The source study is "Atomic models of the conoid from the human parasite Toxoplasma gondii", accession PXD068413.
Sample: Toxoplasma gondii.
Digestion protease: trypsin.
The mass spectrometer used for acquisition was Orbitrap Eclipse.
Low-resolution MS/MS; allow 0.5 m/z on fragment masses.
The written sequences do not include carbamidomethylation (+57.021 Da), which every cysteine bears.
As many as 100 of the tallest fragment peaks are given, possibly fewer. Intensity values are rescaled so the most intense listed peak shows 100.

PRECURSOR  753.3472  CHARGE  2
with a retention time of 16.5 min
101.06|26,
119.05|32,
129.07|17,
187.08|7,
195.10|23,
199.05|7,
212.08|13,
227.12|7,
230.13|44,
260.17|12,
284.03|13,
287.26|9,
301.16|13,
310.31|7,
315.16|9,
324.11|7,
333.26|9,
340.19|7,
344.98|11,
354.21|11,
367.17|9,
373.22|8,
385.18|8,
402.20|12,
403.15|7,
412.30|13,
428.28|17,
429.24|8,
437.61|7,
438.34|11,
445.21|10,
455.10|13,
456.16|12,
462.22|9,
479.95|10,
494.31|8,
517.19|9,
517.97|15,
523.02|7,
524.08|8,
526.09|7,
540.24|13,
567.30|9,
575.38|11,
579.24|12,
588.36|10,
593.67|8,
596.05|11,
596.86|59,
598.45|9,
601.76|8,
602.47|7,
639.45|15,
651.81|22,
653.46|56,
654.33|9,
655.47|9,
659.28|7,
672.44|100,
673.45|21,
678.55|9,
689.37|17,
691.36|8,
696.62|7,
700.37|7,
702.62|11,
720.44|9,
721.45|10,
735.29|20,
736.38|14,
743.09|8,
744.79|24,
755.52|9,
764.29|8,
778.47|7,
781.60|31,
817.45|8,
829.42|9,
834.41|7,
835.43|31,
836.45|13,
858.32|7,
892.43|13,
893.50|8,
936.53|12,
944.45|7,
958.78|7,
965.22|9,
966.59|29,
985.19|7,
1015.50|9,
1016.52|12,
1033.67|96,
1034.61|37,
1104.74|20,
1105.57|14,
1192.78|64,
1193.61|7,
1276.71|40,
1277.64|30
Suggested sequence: TQGDAPTYPNQGEK
Confidence in the match: 0.99
Modified residues: none; Precursor error: +0.3 ppm; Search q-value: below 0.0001; Protein: Membrane protein FtsH1 (TGME49_259260, S8F7C1); Precursor neutral mass: 1504.680 Da; Stretches of unproven order: T1-Q2, N10-Q11, G12-K14
Peak annotations: 212.08 b2-H2O; 230.13 b2; 287.26 b3; 333.26 y3; 385.18 b4-NH3; 402.20 b4; 445.21 a5; 575.38 y5; 653.46 b7-H2O; 655.47 y6-NH3; 672.44 y6; 673.45 y6 M+1; 834.41 b8; 835.43 y7; 836.45 y7 M+1; 936.53 y8; 1016.52 y9-NH3; 1033.67 y9; 1034.61 y9 M+1; 1104.74 y10; 1105.57 y10 M+1; 1276.71 y12; 1277.64 y12 M+1